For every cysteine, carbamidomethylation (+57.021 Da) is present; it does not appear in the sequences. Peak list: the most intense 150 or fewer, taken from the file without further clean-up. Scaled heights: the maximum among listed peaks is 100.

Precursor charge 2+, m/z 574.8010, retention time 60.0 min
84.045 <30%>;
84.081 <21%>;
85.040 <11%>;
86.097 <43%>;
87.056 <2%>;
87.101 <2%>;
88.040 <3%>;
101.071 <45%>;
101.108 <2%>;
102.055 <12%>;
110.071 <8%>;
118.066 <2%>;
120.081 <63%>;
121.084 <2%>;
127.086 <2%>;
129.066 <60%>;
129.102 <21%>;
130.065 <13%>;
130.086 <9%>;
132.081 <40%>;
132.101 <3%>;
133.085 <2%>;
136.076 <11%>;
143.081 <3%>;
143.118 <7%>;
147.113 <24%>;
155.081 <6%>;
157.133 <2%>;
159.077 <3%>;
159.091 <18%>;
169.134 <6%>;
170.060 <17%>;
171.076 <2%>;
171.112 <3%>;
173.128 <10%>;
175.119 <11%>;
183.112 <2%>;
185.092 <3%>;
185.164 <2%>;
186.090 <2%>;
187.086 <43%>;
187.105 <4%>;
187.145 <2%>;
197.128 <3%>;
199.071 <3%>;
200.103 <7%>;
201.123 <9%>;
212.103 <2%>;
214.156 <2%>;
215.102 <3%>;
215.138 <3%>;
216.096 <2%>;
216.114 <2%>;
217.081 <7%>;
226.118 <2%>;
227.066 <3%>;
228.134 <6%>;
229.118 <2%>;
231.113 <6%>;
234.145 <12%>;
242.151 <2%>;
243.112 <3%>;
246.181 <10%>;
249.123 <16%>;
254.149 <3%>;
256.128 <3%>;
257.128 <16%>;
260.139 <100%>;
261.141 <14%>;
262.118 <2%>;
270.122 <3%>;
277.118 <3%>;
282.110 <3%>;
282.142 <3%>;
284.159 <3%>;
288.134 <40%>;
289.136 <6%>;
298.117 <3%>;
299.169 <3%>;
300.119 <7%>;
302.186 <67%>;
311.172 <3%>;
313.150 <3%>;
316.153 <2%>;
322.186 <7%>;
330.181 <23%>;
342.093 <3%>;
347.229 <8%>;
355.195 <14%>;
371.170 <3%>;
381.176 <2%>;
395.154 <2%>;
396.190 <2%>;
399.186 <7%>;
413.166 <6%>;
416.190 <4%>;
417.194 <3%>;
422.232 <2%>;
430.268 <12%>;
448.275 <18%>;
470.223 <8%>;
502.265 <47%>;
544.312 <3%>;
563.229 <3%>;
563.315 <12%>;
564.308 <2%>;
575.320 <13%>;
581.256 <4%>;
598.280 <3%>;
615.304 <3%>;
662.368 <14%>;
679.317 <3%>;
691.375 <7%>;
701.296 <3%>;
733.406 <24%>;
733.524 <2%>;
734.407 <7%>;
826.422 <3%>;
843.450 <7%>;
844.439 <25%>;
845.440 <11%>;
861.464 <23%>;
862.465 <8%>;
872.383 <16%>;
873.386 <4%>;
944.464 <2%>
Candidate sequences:
1) TWQAVDTTVK [99%]
Elemental formula: C51H81N13O17; Matched intensity: 38%; Bond coverage: 7 of 9; Species: Danio rerio; Observed mass: 1147.587 Da; Residues whose order the peaks leave open: T1-W2, V5-D6
Annotation: immonium Q-NH3 = 84.045, immonium K-NH3 = 84.081, immonium D = 88.040, immonium Q = 101.071, immonium K = 101.108, y1-H2O = 129.102, y1-NH3 = 130.086, y1 = 147.113, immonium W = 159.091, y2 = 246.181, a2 = 260.139, a2 iso1 = 261.141, b2-H2O = 270.122, b2 = 288.134, b2 iso1 = 289.136, internal QAV = 299.169, y3 = 347.229, b3 = 416.190, internal VDTT = 417.194, y8-H2O^2+ = 422.232, y4-H2O = 430.268, y4 = 448.275, y6 = 662.368, y7 = 733.406, y7 iso1 = 734.407, y8-H2O = 843.450, y8-NH3 = 844.439, y8-NH3 iso1 = 845.440, y8 = 861.464, y8 iso1 = 862.465

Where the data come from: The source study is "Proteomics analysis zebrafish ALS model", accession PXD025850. organism=Danio rerio. Sample conditions: material: whole larvae; time: 6 days post fertilization. Digestion was done with trypsin. Mass spectrometer used: Q Exactive.